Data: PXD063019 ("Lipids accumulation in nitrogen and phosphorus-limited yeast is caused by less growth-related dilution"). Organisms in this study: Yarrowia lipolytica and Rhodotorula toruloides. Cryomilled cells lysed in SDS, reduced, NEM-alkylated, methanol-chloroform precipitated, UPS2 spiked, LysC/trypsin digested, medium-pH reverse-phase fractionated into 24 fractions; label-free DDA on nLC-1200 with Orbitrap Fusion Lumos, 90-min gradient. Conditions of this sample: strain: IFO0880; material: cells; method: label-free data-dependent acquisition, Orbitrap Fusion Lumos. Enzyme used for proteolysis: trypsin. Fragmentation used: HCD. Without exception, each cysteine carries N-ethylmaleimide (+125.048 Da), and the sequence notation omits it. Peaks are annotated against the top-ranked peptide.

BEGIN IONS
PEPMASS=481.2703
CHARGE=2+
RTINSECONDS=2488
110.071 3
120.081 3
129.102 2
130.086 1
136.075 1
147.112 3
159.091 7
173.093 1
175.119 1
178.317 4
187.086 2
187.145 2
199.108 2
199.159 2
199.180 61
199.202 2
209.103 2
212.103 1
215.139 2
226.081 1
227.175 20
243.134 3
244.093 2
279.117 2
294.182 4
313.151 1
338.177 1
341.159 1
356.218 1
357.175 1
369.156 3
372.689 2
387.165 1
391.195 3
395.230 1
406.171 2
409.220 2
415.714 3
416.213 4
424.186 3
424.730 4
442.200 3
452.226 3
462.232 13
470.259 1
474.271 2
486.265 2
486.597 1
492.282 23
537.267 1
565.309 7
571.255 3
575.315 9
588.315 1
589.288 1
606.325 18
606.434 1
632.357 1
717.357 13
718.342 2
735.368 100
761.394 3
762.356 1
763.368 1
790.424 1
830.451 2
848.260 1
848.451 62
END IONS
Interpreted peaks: 120.081 immonium F, 129.102 y1-18, 130.086 y1-17, 147.112 y1, 199.108 int PT, 199.180 a2, 212.103 int NP, 215.139 int LE-28, 226.081 int EN-18, 227.175 b2, 243.134 int LE, 244.093 int EN, 294.182 y2, 313.151 int NPT, 356.218 b3, 357.175 int LEN, 395.230 y3, 416.213 y7-17^2+, 424.730 y7^2+, 470.259 b4, 474.271 y4-18, 492.282 y4, 588.315 y5-18, 606.325 y5, 717.357 y6-18, 718.342 y6-17, 735.368 y6, 848.451 y7
Sequence: ILENPTFK (high, 99%)
Modifications: none
Elemental formula: C45H72N10O13
Mass error: -2.1 ppm
Explained intensity: 76%
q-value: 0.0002
Protein match: Transcription initiation factor IIA subunit 2 (FGENESH: predicted gene_10.39, A0A061ADZ3)
Protein positions: 89-96
Taxon: Rhodotorula toruloides
Residues the ladder does not order: none